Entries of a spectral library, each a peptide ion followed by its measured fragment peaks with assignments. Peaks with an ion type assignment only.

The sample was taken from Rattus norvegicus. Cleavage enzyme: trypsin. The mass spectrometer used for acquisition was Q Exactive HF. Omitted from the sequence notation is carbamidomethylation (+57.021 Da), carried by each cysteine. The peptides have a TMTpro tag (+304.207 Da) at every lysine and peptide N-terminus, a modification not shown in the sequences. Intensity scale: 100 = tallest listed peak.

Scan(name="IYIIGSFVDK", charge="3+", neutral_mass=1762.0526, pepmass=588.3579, peakList={120.081: (64, "imm F"), 305.214: (12, "whole tag"), 390.303: (5, "a1"), 418.298: (20, "b1"), 451.320: (26, "y1"), 566.347: (63, "y2"), 581.362: (56, "b2"), 665.415: (29, "y3"), 666.453: (6, "a3"), 694.446: (100, "b3"), 807.529: (20, "b4"), 812.483: (5, "y4"), 864.551: (12, "b5"), 933.573: (29, "b6-H2O"), 951.583: (12, "b6"), 956.536: (5, "y6")})
Estimated probability: 99%

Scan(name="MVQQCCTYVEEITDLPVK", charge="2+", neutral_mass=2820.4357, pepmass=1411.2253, peakList={136.076: (2, "imm Y"), 305.214: (8, "whole tag"), 408.260: (5, "a1"), 436.255: (26, "b1"), 451.320: (40, "y1"), 507.328: (3, "a2"), 535.323: (20, "b2"), 550.388: (3, "y2"), 629.431: (2, "y3-H2O"), 635.386: (2, "a3"), 647.441: (100, "y3"), 663.382: (20, "b3"), 760.525: (39, "y4"), 763.445: (3, "a4"), 791.440: (18, "b4"), 875.551: (10, "y5"), 923.474: (4, "a5"), 951.471: (13, "b5"), 976.600: (18, "y6"), 1083.506: (4, "a6"), 1089.683: (7, "y7"), 1111.502: (10, "b6"), 1184.557: (3, "a7"), 1194.536: (6, "b7-H2O"), 1212.549: (17, "b7"), 1218.727: (5, "y8"), 1329.758: (2, "y9-H2O"), 1347.618: (5, "a8"), 1347.759: (5, "y9"), 1357.600: (13, "b8-H2O"), 1375.613: (22, "b8"), 1446.687: (2, "a9"), 1446.839: (4, "y10"), 1457.660: (2, "b9-NH3"), 1474.681: (24, "b9"), 1603.723: (13, "b10"), 1609.904: (2, "y11"), 1704.771: (2, "a11"), 1732.766: (13, "b11"), 1845.846: (7, "b12"), 2044.909: (2, "b14-NH3"), 2061.926: (11, "b14"), 2175.008: (3, "b15"), 2821.444: (27, "p")})
Estimated probability: 99%